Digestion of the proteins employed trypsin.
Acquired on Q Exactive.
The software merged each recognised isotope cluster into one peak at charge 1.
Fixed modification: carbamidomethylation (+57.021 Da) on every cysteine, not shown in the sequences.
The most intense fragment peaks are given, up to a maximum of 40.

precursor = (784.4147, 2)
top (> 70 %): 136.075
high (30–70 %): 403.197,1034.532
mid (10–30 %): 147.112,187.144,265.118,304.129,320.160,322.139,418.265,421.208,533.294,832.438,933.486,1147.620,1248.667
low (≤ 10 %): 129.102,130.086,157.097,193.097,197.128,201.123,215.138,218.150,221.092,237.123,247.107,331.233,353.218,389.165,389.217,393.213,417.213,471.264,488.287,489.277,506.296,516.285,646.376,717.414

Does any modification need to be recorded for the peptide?
Modifications to report: none.

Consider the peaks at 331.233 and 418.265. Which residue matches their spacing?
The two peaks differ by 87.032; this matches serine (S), residue mass 87.032.

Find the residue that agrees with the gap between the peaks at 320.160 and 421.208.
The spacing comes out at 101.048. That corresponds to threonine (T), residue mass 101.048.

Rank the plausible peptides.
- VGYTITTDAIDSLAK (high)

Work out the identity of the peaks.
136.075,imm. Y
1034.532,y10
403.197,b4-18
933.486,y9
1147.620,y11
304.129,internal GYT-18
187.144,internal TI-28
418.265,y4
421.208,b4
533.294,y5
322.139,internal GYT
1248.667,y12
832.438,y8
320.160,b3
265.118,internal YT
147.112,y1
717.414,y7
247.107,internal YT-18
218.150,y2
129.102,a2
215.138,internal TI
516.285,b5-18
237.123,internal YT-28
157.097,b2
193.097,internal GY-28
221.092,internal GY
201.123,y2-17
130.086,y1-17
389.165,internal TTDA
393.213,a4
331.233,y3
197.128,internal TI-18
646.376,y6